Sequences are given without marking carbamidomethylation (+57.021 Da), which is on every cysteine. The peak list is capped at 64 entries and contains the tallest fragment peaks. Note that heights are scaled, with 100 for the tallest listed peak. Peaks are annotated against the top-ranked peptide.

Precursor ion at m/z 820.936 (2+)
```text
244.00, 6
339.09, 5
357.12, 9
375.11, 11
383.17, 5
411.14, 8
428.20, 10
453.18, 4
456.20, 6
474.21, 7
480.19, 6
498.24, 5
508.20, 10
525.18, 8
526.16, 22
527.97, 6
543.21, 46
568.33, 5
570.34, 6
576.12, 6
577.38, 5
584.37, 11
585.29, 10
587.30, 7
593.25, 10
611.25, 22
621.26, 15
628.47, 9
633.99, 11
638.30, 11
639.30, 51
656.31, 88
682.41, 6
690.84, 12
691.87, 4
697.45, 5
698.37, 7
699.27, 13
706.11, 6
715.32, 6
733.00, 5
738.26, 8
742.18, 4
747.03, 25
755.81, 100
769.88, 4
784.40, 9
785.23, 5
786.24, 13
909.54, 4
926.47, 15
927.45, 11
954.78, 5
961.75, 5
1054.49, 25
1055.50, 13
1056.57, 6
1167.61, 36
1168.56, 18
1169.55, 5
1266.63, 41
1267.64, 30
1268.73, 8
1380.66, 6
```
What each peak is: [(375.11, "y3"), (474.21, "y4"), (587.30, "y5"), (715.32, "y6"), (585.29, "b5"), (699.27, "b6"), (926.47, "b8"), (1054.49, "b9"), (1167.61, "b10"), (584.37, "b10++"), (1266.63, "b11"), (633.99, "b11++"), (1380.66, "b12"), (690.84, "b12++"), (755.81, "b13++"), (357.12, "y3-H2O"), (456.20, "y4-H2O"), (570.34, "y5-NH3"), (697.45, "y6-H2O"), (698.37, "y6-NH3"), (411.14, "b4-H2O"), (568.33, "b5-NH3"), (909.54, "b8-NH3"), (784.40, "a7"), (927.45, "b8 isotope"), (1055.50, "b9 isotope"), (1168.56, "b10 isotope"), (1267.64, "b11 isotope")]
Candidates, best first:
1. DEALRNLNQIVNEL | 99%
Modifications: none | Intensity explained: 49% | Order taken from the database: D1-R5, L7-N8

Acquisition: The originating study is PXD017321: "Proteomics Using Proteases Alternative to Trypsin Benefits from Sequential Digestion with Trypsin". This one is from Schizosaccharomyces pombe OY26. The sample: strain: oy26; material: whole cell lysate; extract: in-gel digest with AspN. Protease for the digest: Asp-N. Which instrument and fragmentation? LTQ Orbitrap Elite and CID. Expect fragment mass errors of up to 0.5 m/z.